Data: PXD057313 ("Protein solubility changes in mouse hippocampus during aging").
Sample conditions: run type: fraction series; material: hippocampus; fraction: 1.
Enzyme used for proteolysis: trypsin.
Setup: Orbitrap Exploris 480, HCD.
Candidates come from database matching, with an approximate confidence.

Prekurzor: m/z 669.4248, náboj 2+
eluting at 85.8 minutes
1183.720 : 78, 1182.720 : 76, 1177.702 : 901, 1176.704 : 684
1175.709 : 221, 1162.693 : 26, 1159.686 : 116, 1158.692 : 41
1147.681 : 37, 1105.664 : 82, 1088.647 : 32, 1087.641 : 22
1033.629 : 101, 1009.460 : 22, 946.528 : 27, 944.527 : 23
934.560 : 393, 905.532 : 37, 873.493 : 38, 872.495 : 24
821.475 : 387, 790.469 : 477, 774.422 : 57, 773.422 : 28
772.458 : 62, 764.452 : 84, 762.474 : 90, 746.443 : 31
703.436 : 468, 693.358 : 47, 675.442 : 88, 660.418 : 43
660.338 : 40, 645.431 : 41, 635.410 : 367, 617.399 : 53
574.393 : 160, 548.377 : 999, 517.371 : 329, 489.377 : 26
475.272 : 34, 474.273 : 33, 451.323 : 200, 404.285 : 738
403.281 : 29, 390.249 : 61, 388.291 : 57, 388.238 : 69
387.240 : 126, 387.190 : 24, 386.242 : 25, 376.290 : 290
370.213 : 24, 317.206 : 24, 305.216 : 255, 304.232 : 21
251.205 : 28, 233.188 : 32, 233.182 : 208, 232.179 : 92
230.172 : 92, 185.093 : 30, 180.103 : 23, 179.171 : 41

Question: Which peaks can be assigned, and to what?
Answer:
451.323,y1 +K[TMTpro]
548.377,y2 +P
635.410,y3 +S
764.452,y4 +E
821.475,y5 +G
934.560,y6 +L
404.285,b1 +[TMTpro]-V
517.371,b2 +L
574.393,b3 +G
703.436,b4 +E
790.469,b5 +S
617.399,y3-18
746.443,y4-18
772.458,b5-18
376.290,a1
489.377,a2
675.442,a4
762.474,a5
660.418,prec-18(2+)
185.093,SP internal
387.190,LGES internal
305.216,intact tag

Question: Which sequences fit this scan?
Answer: [TMTpro]-VLGESPK[TMTpro] (confidence 99%)

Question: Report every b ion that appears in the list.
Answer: b1, b2, b3, b4 and b5.

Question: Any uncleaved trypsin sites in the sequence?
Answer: Missed sites: 0.

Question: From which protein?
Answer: Agrin (Agrn, A2ASQ1), residues 1628 to 1634.